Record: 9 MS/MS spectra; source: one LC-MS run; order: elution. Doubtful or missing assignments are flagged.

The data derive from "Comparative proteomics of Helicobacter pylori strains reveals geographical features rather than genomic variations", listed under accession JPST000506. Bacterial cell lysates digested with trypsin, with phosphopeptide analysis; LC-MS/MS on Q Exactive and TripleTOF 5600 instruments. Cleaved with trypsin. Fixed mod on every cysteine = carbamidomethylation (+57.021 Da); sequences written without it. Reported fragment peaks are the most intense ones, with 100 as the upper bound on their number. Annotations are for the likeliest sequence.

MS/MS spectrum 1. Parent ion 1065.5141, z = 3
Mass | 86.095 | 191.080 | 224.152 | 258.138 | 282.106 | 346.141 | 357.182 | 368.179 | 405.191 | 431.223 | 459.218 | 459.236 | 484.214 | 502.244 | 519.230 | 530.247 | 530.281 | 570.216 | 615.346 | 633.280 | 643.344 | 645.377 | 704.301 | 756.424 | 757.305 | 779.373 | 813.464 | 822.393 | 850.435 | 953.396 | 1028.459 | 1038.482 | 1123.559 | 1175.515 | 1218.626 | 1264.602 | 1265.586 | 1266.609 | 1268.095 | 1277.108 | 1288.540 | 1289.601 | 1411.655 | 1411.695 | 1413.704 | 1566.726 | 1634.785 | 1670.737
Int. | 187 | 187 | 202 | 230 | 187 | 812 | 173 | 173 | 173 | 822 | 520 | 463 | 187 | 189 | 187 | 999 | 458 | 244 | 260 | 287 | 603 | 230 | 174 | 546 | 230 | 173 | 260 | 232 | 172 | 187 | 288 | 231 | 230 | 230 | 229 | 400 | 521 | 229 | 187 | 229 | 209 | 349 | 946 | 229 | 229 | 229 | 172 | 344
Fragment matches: [(405.191, "y3"), (850.435, "y7"), (1264.602, "y11"), (1411.655, "y12"), (459.236, "b4"), (530.281, "b5"), (643.344, "b6"), (813.464, "b8"), (1411.695, "b14"), (1038.482, "y19-NH3^2+"), (1268.095, "y24-NH3^2+"), (191.080, "b2-H2O"), (1566.726, "b16-NH3"), (86.095, "immonium L/I")]
ID: [Gln->pyro-Glu]-QPHLAILGMGTDGHTASLFPETSAFLNEEK (0.90)
PTMs: cyclisation to pyroglutamate on the N-terminus; Chemical formula: C142H216N36O46S; Intensity explained: 31%; From protein: 6-phosphogluconolactonase (pgl, O25730); Order taken from the database: Q1-L4, L7-G8, M9-H14, T15-L18, P20-S23, A24-N27, E28-K30

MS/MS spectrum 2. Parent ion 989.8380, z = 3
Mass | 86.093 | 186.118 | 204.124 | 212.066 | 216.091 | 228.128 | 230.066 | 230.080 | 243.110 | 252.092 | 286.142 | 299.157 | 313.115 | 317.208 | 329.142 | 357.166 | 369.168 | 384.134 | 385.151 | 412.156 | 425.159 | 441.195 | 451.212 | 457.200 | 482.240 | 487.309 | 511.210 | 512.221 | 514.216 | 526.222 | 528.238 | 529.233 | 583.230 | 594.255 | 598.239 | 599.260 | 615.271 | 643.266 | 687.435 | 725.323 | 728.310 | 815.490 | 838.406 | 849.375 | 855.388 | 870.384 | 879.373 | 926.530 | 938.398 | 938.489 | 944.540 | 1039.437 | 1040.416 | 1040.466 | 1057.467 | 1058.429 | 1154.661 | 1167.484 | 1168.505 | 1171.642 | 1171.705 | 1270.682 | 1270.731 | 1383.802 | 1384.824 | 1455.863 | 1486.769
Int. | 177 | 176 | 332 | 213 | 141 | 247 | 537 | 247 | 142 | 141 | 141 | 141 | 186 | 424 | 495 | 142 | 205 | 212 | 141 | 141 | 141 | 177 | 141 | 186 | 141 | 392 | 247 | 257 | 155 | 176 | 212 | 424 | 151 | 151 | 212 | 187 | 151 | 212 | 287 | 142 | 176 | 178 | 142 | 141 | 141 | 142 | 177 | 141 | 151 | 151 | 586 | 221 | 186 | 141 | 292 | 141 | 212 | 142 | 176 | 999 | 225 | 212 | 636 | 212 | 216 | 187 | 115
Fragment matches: [(687.435, "y7"), (815.490, "y8"), (944.540, "y9"), (1171.642, "y11"), (1270.731, "y12"), (1383.802, "y13"), (1270.682, "y24^2+"), (926.530, "y9-H2O"), (212.066, "b2-NH3"), (86.093, "immonium L/I")]
ID: NNAQPPQQNAQPPQALVNLEQSLGILGK (0.60)

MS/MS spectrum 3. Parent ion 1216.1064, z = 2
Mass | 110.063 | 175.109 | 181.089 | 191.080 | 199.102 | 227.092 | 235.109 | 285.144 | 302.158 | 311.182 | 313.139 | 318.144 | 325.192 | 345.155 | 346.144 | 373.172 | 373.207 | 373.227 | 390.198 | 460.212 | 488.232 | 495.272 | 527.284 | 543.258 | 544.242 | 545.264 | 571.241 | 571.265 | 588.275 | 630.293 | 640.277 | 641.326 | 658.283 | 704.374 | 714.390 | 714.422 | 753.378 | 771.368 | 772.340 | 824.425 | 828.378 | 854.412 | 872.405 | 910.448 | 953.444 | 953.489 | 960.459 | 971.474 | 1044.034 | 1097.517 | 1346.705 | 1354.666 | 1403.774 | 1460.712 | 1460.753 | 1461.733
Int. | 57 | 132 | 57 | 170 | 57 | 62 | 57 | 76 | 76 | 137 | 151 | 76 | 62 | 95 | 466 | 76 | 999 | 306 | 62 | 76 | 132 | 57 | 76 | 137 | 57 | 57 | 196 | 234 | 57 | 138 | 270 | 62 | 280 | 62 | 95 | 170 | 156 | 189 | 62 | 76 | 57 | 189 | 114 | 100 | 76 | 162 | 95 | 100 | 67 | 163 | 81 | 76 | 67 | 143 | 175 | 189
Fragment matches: [(373.227, "y3"), (714.422, "y6"), (1346.705, "y12"), (1460.753, "y14"), (346.144, "b3"), (571.265, "b5"), (658.283, "b6"), (771.368, "b7"), (191.080, "b2-H2O"), (640.277, "b6-H2O"), (753.378, "b7-H2O"), (854.412, "b8-H2O"), (953.489, "b9-H2O"), (1354.666, "b14-H2O"), (527.284, "internal-PQSLT")]
ID: [Gln->pyro-Glu]-QPHPQSLTVGGVTSVMDILDPTR (0.90)
PTMs: cyclisation to pyroglutamate on the N-terminus; Chemical formula: C105H171N29O35S; Intensity explained: 39%; Order taken from the database: Q1-H3, P4-Q5, T8-V9, V12-D17, I18-D20, P21-R23

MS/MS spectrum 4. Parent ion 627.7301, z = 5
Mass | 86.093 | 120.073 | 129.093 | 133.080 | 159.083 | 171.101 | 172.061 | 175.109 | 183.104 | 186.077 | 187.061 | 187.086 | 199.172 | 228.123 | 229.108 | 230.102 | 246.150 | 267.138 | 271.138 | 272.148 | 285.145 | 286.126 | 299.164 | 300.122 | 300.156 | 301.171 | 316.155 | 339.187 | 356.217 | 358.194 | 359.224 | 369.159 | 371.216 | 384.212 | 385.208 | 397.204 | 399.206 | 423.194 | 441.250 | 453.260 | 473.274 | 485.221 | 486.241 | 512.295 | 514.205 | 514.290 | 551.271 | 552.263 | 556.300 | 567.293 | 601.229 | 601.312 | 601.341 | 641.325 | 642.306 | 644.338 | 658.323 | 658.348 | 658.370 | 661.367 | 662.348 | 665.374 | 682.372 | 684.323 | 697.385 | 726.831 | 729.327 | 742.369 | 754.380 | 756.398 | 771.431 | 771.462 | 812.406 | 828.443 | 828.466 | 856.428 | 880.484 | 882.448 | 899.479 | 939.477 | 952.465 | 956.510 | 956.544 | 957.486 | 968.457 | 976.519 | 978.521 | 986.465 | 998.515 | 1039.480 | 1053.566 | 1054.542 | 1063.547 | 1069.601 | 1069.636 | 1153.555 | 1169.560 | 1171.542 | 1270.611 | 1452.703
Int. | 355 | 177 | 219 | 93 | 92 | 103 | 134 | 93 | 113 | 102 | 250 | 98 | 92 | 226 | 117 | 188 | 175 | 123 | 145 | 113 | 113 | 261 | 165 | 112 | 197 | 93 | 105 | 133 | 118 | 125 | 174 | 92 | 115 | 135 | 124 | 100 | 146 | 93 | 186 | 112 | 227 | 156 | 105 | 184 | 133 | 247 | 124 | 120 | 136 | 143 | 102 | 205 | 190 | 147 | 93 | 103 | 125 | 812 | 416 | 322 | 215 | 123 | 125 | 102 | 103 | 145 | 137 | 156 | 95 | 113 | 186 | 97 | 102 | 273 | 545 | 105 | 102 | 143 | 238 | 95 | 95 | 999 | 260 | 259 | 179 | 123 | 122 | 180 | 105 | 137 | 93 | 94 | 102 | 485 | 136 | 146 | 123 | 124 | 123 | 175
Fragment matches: [(473.274, "y4"), (601.341, "y5"), (301.171, "y5^2+"), (658.370, "y6"), (771.462, "y7"), (828.466, "y8"), (956.544, "y10"), (1069.601, "y11"), (300.156, "b3"), (742.369, "b8"), (1054.542, "b11"), (1169.560, "b12"), (641.325, "y6-NH3"), (1452.703, "b15-H2O")]
ID: DALNASGLKPSDVDSVILGNVLGAGLGQNIAR (0.90)
PTMs: none; Chemical formula: C134H228N40O46; Intensity explained: 19%; Order taken from the database: D1-L3, N4-L8, K9-S11, V13-V21, G23-A24, N29-R32

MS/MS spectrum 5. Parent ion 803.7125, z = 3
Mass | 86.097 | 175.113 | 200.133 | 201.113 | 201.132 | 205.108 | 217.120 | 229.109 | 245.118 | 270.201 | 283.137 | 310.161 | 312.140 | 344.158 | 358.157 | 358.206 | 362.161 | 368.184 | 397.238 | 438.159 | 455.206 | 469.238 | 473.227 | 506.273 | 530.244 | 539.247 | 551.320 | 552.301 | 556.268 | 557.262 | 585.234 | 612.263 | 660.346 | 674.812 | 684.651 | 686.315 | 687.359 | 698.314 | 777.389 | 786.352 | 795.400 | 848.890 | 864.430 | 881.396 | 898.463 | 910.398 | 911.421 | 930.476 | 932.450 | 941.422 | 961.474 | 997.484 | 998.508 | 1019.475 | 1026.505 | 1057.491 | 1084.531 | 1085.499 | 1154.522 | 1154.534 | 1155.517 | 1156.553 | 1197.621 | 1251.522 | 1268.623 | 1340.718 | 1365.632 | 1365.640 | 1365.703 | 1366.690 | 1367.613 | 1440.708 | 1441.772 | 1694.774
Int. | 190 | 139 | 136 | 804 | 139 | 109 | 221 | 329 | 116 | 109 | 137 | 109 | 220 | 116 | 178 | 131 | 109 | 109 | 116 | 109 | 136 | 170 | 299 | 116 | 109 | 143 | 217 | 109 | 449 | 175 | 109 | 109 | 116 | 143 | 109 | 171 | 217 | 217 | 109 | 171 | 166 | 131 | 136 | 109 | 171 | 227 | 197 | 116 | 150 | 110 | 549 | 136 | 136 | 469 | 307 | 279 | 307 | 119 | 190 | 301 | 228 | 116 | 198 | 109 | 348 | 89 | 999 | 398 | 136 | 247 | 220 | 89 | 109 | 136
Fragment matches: [(551.320, "y4"), (795.400, "y6"), (1057.491, "y8"), (1154.534, "y9"), (1365.640, "y11"), (1694.774, "y14"), (1026.505, "y17^2+"), (358.157, "b3"), (455.206, "b4"), (777.389, "y6-H2O"), (674.812, "y11-NH3^2+"), (86.097, "immonium L/I")]
ID: DIEPFLDTIPNPFDEDFTKR (0.90)
PTMs: none; Chemical formula: C110H161N25O36; Intensity explained: 17%; Order taken from the database: D1-E3, F5-L6, D7-I9, P10-N11, F13-D14, E15-D16, F17-R20

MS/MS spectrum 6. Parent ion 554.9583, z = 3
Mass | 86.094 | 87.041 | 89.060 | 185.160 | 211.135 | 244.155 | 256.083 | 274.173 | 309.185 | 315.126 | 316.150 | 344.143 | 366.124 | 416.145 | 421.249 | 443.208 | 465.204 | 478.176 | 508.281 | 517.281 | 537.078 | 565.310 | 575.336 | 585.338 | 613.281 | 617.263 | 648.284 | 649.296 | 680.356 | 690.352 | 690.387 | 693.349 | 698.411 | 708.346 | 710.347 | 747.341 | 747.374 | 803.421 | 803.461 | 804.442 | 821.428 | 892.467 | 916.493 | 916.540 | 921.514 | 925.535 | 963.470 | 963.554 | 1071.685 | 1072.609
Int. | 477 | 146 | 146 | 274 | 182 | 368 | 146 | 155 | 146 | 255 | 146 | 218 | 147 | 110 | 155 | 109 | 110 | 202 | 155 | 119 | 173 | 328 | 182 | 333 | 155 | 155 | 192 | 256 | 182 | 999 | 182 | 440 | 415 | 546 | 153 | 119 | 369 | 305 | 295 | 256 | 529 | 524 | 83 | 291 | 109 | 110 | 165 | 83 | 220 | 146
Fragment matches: [(575.336, "y5"), (803.461, "y7"), (916.540, "y8"), (1072.609, "y10"), (315.126, "b3"), (747.374, "b7"), (86.094, "immonium L/I")]
ID: NEAYIGVLIDDLVTK (0.90)
PTMs: none; Chemical formula: C75H123N17O25; Intensity explained: 17%; From protein: tRNA uridine 5-carboxymethylaminomethyl modification enzyme MnmG (mnmG, Q9ZML9); Order taken from the database: N1-A3, Y4-I5, G6-V7, I9-D10, D11-K15

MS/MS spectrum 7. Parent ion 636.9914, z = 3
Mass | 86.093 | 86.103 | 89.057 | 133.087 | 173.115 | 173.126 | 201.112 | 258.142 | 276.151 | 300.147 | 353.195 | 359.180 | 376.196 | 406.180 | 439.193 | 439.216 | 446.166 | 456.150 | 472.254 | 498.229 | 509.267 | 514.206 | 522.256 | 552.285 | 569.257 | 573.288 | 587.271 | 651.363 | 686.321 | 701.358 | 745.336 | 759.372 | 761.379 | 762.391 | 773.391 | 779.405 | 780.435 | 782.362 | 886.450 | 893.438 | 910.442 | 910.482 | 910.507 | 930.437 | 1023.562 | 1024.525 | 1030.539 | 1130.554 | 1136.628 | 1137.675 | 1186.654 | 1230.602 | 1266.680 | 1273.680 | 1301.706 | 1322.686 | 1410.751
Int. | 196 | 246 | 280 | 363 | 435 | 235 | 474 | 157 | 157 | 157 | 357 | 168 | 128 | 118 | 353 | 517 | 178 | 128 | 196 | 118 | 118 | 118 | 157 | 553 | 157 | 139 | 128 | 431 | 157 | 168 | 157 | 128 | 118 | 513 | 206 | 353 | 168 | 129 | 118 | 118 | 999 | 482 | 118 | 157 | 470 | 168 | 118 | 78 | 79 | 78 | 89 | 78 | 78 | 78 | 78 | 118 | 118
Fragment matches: [(276.151, "y2"), (439.216, "y3"), (651.363, "y5"), (910.482, "y7"), (1023.562, "y8"), (1136.628, "y9"), (1322.686, "y11"), (886.450, "b9"), (1130.554, "b11"), (258.142, "y2-H2O"), (762.391, "y6-NH3"), (893.438, "y7-NH3"), (761.379, "y13-NH3^2+"), (173.126, "a2"), (472.254, "internal-IMQV"), (86.093, "immonium L/I")]
ID: SIVAESGELIMQVLYEK (0.99)
PTMs: none; Chemical formula: C85H141N19O28S; Intensity explained: 32%; From protein: Diaminopimelate decarboxylase (EGV97_08585, A0A7Z6UY38); Order taken from the database: S1-S6, G7-E8, V13-L14, E16-K17

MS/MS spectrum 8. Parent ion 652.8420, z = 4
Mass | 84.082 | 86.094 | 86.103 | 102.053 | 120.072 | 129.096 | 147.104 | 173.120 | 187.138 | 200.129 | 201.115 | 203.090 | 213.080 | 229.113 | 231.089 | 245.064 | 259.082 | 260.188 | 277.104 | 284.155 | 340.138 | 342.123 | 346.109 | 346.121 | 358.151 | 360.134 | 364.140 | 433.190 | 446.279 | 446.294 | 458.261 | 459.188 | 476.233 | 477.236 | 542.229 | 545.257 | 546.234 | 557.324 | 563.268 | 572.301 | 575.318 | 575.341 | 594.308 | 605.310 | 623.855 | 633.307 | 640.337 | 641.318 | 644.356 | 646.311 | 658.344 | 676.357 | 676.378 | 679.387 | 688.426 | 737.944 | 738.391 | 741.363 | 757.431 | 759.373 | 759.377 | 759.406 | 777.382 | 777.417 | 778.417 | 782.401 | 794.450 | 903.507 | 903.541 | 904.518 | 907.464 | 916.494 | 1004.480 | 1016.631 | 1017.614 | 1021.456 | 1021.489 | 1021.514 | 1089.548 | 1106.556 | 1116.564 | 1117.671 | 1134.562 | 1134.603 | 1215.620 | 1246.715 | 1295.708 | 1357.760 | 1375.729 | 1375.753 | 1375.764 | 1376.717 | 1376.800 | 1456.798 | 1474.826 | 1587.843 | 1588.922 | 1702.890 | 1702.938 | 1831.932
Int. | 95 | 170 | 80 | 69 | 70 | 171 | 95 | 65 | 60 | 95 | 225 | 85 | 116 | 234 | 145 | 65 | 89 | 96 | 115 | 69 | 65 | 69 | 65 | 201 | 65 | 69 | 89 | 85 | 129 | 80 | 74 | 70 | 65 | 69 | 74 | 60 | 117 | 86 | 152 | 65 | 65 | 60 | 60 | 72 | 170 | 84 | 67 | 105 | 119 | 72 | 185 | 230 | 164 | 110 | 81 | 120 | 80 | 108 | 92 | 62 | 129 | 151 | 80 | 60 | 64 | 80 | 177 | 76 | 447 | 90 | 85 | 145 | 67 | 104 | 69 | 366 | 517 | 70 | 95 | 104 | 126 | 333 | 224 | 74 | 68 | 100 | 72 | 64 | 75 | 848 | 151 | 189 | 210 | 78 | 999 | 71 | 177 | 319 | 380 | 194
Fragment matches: [(446.294, "y4"), (575.341, "y5"), (688.426, "y6"), (903.541, "y8"), (1016.631, "y9"), (1117.671, "y10"), (1246.715, "y11"), (623.855, "y11^2+"), (1375.764, "y12"), (1474.826, "y13"), (794.450, "y14^2+"), (1702.938, "y15"), (916.494, "y16^2+"), (563.268, "b5"), (676.357, "b6"), (777.417, "b7"), (1021.489, "b9"), (1134.562, "b10"), (557.324, "y5-H2O"), (1357.760, "y12-H2O"), (679.387, "y12-H2O^2+"), (1456.798, "y13-H2O"), (658.344, "b6-H2O"), (759.406, "b7-H2O"), (1116.564, "b10-H2O"), (1215.620, "b11-H2O"), (346.121, "internal-TED"), (458.261, "internal-SKIE"), (86.094, "immonium L/I"), (102.053, "immonium E")]
ID: AKFESLTEDLVEETISKIESVIK (0.99)
PTMs: none; Chemical formula: C116H194N26O41; Intensity explained: 42%; From protein: Chaperone protein DnaK (dnaK, Q9ZMW4); Order taken from the database: A1-S5, S16-K17, S20-K23

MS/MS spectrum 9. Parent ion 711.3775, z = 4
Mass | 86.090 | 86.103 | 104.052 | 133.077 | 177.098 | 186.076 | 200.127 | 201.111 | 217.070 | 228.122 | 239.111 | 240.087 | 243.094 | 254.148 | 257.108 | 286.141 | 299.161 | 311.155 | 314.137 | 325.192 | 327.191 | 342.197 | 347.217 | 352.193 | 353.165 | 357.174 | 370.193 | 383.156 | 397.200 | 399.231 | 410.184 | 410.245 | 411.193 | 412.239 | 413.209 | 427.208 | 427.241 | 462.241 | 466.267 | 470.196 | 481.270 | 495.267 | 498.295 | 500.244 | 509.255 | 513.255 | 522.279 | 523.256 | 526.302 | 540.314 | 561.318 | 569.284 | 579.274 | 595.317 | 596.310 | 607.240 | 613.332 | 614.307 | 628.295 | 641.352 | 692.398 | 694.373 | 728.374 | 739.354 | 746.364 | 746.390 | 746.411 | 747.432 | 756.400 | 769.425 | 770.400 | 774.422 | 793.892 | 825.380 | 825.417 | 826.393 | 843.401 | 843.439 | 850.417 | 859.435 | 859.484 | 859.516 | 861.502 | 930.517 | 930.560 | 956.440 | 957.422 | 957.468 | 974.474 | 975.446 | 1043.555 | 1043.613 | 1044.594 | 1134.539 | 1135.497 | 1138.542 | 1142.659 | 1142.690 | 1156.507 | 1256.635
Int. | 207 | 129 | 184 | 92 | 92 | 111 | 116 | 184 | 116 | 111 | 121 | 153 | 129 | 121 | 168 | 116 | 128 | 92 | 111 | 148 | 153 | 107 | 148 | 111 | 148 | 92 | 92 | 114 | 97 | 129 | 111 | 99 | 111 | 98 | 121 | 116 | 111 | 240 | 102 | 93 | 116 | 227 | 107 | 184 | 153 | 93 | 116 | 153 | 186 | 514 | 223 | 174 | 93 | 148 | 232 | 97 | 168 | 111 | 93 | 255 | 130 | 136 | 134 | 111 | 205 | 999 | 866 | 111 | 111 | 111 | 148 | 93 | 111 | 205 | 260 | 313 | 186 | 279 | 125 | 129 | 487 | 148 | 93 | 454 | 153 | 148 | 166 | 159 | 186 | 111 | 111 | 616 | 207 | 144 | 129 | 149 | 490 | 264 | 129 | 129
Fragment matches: [(561.318, "y5"), (746.411, "y7"), (859.484, "y8"), (930.517, "y9"), (1043.613, "y10"), (1142.690, "y11"), (975.446, "b9"), (411.193, "b4-NH3"), (739.354, "b7-H2O"), (826.393, "b8-H2O"), (957.422, "b9-H2O"), (1256.635, "b12-H2O"), (104.052, "immonium M")]
ID: EQIGITDSMLSVAQNIVLALGQVDLSK (0.90)
PTMs: none; Chemical formula: C123H212N32O42S; Intensity explained: 23%; From protein: Hop family outer membrane protein HopF (hopF, A0ABD7CBK3); Order taken from the database: E1-M9, L10-I16, G21-Q22, V23-K27